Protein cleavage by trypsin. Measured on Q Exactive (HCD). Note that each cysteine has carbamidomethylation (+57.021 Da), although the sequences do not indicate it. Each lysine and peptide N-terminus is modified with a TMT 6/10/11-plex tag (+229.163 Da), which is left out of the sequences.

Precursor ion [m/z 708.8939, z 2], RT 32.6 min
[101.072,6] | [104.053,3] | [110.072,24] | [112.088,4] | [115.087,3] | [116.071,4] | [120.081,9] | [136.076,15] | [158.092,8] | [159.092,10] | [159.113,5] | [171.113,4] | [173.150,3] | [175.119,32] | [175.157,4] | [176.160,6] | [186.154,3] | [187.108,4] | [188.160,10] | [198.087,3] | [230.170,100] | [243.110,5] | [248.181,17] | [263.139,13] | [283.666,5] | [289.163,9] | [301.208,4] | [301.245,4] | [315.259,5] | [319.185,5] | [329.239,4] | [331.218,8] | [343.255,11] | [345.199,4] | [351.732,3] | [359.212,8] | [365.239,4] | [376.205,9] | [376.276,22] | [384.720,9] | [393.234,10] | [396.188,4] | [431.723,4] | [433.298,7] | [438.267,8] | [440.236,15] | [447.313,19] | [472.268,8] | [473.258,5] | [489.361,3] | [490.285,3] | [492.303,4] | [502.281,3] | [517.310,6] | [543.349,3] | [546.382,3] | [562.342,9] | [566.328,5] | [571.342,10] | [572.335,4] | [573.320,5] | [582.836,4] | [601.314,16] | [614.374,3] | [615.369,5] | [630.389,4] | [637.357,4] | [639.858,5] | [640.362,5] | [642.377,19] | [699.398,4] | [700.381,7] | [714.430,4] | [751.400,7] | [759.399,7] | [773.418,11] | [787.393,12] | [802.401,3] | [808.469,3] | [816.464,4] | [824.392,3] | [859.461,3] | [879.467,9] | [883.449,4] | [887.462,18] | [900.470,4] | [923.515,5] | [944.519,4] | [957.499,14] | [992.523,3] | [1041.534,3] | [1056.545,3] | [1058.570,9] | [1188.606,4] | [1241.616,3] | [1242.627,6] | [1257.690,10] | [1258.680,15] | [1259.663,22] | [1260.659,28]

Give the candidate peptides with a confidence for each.
ENQWLGVSVR
Estimated confidence: almost certain, 99%

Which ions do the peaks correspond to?
101.072: Q immonium
112.088: R-NH3 immonium
158.092: y1-NH3
159.092: W immonium
175.119: y1
230.170: tag ion
331.218: a1
359.212: b1
473.258: b2
517.310: y5
573.320: a3
601.314: b3
630.389: y6
700.381: precursor-NH3(2+)
759.399: a4
787.393: b4
816.464: y7
883.449: b5-NH3
900.470: b5
944.519: y8
957.499: b6
1041.534: y9-NH3
1058.570: y9

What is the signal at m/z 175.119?
At m/z 175.119 the ion is y1, which denotes the last residue (R), charge 1+.